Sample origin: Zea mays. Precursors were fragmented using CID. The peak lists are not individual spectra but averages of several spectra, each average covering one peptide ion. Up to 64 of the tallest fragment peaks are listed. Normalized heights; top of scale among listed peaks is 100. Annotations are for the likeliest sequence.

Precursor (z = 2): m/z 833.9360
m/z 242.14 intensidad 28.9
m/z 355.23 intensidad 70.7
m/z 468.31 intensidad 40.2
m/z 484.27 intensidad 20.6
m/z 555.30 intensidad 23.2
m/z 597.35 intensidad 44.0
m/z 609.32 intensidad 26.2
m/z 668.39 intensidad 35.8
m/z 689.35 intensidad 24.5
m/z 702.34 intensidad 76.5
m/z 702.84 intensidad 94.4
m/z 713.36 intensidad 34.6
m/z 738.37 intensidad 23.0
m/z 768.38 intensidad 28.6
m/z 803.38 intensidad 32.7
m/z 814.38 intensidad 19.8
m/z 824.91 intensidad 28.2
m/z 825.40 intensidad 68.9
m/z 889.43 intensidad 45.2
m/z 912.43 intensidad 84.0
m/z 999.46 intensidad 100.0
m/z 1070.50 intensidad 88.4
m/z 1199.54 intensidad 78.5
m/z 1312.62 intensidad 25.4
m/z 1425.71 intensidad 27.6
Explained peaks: y5 = 609.32, y6 = 738.37, y7 = 825.40, y8 = 912.43, y9 = 999.46, y10 = 1070.50, y11 = 1199.54, y12 = 1312.62, y13 = 1425.71, y13 2+ = 713.36, b2 = 242.14, b3 = 355.23, b4 = 468.31, b5 = 597.35, b6 = 668.39, y14-H2O 2+ = 768.38, p-H2O 2+ = 824.91, internal QLLE = 484.27
Sequence: LQLLEASSSEFSVTR
Assignment confidence: 0.99
PTMs: none
Molecular formula: C72H119N19O26
Calculated monoisotopic mass: 1665.8574 Da
Matched intensity: 73%
Bonds covered: 9 of 14
From protein: Lon protease homolog, mitochondrial (LON2, P93648)
Protein positions: 377-391
Order taken from the database: L1-Q2, F11-R15